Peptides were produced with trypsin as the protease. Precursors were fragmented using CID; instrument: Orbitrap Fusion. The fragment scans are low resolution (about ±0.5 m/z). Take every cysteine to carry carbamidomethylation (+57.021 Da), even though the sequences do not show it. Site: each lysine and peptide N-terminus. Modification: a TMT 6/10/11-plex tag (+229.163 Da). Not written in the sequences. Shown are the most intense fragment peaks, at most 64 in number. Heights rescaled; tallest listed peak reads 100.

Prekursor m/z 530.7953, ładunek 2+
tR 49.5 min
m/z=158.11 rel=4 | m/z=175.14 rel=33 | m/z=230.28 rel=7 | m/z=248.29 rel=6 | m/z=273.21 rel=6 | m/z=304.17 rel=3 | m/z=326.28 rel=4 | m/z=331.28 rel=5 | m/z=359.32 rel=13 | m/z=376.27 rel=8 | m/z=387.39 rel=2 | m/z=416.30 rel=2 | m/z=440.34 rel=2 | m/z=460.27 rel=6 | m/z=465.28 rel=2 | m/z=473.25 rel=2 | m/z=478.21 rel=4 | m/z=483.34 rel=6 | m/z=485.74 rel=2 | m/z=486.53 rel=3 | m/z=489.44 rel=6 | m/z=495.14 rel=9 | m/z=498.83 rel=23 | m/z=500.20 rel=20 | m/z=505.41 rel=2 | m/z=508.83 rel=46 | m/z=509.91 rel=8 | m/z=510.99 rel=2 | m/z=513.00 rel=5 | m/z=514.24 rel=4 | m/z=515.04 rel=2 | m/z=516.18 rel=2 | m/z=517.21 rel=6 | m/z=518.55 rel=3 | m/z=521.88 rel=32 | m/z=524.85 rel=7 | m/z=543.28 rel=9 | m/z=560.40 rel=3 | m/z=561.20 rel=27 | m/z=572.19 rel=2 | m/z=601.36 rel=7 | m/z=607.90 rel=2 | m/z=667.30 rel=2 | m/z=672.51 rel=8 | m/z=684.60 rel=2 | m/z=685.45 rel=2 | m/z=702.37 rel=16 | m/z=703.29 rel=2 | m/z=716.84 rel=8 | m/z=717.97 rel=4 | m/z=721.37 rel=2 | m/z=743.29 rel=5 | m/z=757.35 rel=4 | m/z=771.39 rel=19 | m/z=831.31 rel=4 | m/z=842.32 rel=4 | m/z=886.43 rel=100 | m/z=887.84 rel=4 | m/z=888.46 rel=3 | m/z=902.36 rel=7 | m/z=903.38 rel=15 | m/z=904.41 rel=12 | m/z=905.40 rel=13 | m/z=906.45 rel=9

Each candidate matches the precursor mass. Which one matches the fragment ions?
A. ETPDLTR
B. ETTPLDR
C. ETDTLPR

B

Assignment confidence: 0.98
What each peak is: 886.43 (b6) | 175.14 (y1) | 521.88 (precursor-H2O²⁺) | 561.20 (b3) | 500.20 (y4) | 771.39 (b5) | 702.37 (y6) | 359.32 (b1) | 543.28 (b3-H2O) | 601.36 (y5) | 460.27 (b2) | 273.21 (y2-NH3) | 483.34 (y4-NH3) | 331.28 (a1) | 158.11 (y1-NH3) | 703.29 (y6 isotope)